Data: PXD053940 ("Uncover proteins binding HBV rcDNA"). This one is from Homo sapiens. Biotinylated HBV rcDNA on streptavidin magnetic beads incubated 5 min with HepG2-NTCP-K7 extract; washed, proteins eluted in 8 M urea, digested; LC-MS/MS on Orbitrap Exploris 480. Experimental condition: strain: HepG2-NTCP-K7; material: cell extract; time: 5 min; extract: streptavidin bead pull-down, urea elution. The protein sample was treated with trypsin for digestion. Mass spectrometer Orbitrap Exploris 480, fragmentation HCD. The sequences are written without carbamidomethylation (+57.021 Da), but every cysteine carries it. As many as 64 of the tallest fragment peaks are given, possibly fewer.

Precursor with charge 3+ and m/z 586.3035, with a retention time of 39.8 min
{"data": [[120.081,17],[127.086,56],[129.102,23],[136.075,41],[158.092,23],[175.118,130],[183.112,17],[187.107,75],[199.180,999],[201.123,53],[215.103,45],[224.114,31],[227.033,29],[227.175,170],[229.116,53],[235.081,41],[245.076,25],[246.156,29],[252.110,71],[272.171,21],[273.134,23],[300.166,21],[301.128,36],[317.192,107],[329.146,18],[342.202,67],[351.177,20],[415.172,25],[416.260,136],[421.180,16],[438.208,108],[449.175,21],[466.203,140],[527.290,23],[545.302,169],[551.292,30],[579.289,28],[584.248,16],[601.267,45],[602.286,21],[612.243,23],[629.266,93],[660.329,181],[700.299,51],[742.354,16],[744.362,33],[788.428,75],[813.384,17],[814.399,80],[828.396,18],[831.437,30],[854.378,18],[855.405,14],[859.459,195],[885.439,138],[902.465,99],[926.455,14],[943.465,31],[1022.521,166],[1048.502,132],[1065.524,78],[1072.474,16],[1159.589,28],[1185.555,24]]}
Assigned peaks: 175.118 is y1, 246.156 is y2, 317.192 is y3, 416.260 is y4, 545.302 is y5, 660.329 is y6, 831.437 is y7, 902.465 is y8, 1065.524 is y9, 227.175 is b2, 342.202 is b3, 158.092 is y1-NH3, 300.166 is y3-NH3, 527.290 is y5-H2O, 814.399 is y7-NH3, 885.439 is y8-NH3, 1048.502 is y9-NH3, 1185.555 is y10-NH3, 199.180 is a2, 187.107 is internal-DV-CO, 201.123 is internal-ID-CO, 215.103 is internal-DV, 224.114 is internal-NH-CO, 229.116 is internal-ID, 245.076 is internal-DE, 252.110 is internal-NH, 273.134 is internal-HY-CO, 301.128 is internal-HY, 329.146 is internal-DVN, 351.177 is internal-VNH, 415.172 is internal-NHY, 466.203 is internal-DVNH, 136.075 is immonium Y
Assignment: LIDVNHYAK(+43.01)DEVAAR
Confidence: 85%
Could also be: nothing close
Elemental formula: C76H121N23O25
Cleavages seen: 11 of 14
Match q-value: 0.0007
Protein match: Spectrin alpha chain, non-erythrocytic 1 (SPTAN1, Q13813)
Protein positions: 638-652
Taxon: Homo sapiens
Residues the ladder does not order: V4-H6